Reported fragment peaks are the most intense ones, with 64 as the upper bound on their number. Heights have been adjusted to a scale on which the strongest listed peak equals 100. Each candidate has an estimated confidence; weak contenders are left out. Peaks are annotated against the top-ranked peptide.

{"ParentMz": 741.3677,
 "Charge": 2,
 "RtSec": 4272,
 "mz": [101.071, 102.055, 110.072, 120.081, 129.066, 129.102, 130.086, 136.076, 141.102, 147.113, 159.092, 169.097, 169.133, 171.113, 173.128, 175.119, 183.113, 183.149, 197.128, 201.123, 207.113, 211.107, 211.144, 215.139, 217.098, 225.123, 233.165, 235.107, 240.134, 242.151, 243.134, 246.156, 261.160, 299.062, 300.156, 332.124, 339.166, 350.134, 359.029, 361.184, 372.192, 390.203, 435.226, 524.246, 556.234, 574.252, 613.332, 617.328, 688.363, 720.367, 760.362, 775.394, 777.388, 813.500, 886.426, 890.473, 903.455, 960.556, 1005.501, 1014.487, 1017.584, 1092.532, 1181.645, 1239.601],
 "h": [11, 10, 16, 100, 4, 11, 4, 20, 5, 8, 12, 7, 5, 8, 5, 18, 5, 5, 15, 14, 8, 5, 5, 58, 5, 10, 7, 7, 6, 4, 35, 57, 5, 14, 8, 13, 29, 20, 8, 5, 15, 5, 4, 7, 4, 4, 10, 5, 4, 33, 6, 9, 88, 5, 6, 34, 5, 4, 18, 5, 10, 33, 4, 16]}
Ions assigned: 175.119 [y1 +R], 246.156 [y2 +A], 361.184 [y3 +D], 524.246 [y4 +Y], 720.367 [y6 +PV], 777.388 [y7 +G], 890.473 [y8 +I], 1005.501 [y9 +D], 1092.532 [y10 +S], 1239.601 [y11 +F], 243.134 [b2 +EL], 390.203 [b3 +F], 760.362 [y7-NH3], 225.123 [b2-H2O], 372.192 [b3-H2O], 574.252 [b5-H2O], 102.055 [a1], 215.139 [a2], 169.133 [int(PV-CO)], 171.113 [int(IG)], 197.128 [int(PV)], 207.113 [int(FS-CO)], 217.098 [int(FS-H2O)], 233.165 [int(LF-CO)], 235.107 [int(FS)], 261.160 [int(LF)], 332.124 [int(FSD-H2O)], 350.134 [int(FSD)], 120.081 [F immonium], 136.076 [Y immonium]
Potential peptides:
* ELFSDIGPVYDAR 99%
Formula: C67H100N16O22; Precursor mass error: +0.7 ppm; Share of listed intensity explained: 72%; Bonds covered: 10 of 12; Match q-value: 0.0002; Order not shown by the fragments: E1-L2, P8-V9

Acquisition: Biological source: Drosophila melanogaster. Enzymatic digestion was performed using trypsin. Spectra were recorded on Q Exactive using HCD fragmentation.